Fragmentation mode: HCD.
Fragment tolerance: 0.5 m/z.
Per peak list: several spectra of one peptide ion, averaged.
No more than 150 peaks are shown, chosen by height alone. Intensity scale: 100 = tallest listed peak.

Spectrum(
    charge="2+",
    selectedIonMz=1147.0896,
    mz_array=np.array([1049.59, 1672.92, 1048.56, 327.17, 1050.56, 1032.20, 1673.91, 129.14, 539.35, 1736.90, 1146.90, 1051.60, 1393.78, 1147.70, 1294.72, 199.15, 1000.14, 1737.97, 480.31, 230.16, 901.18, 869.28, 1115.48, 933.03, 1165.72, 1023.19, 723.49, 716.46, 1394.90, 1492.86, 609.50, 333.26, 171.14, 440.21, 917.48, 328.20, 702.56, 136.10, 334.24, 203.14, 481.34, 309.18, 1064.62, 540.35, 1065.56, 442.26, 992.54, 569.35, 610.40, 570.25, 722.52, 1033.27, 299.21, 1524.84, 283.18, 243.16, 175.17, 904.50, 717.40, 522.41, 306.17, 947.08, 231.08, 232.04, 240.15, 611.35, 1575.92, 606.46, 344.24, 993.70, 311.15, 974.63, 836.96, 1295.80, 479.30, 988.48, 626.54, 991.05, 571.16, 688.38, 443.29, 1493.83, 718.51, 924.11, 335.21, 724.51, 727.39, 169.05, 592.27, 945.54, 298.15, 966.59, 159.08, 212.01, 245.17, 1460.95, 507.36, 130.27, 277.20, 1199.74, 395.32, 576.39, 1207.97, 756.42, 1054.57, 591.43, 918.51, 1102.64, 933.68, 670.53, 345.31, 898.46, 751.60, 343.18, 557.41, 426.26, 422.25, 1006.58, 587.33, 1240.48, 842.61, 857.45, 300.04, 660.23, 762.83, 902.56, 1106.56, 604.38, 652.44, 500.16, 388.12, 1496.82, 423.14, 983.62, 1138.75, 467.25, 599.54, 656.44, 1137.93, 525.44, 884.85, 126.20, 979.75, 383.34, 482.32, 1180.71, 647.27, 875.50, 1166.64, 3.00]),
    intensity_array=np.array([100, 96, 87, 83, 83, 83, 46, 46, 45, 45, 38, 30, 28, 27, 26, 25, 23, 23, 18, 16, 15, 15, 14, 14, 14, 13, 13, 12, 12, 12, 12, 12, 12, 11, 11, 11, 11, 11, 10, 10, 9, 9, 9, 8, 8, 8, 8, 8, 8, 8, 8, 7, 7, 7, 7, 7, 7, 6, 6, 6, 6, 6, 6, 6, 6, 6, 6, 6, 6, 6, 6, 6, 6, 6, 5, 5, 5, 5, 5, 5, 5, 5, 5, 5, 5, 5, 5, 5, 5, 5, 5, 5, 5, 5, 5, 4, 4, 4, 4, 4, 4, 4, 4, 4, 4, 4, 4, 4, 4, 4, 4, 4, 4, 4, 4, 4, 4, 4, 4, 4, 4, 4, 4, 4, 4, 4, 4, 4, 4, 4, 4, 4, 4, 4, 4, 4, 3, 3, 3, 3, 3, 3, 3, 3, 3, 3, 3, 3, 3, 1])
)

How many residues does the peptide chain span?
It has 20 residues.

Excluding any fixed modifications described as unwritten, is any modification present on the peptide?
Yes. Modification(s): oxidation on M7.

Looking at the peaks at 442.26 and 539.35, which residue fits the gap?
The gap is 97.09, which matches proline (P), residue mass 97.05.

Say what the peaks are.
136.10  immonium Y
175.17  y1
203.14  a2
327.17  y3-H2O
328.20  b3
345.31  y3
442.26  y4
522.41  y5-NH3
539.35  y5
557.41  b5
702.56  y6
869.28  y15++
917.48  y8
918.51  y8 isotope
933.03  y16++
1023.19  y18-H2O++ or b18-NH3++
1032.20  y18++
1064.62  y9
1165.72  y10
1166.64  y10 isotope
1294.72  y11
1295.80  y11 isotope
1393.78  y12
1394.90  y12 isotope
1492.86  y13
1493.83  y13 isotope
1736.90  y15
1737.97  y15 isotope

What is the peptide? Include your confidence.
MVPTKPM(ox)VVETFSQYPPLGR
Confidence in the match: 0.99

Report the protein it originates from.
Elongation factor 1-alpha (EF1A, Q41803), residues 392 to 411.

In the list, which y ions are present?
y1, y3, y4, y5, y6, y8, y9, y10, y11, y12, y13, y15, y16 and y18.

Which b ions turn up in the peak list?
b3 and b5.

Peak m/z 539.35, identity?
The m/z 539.35 peak is y5, meaning the last 5 residues (PPLGR), charge 1+.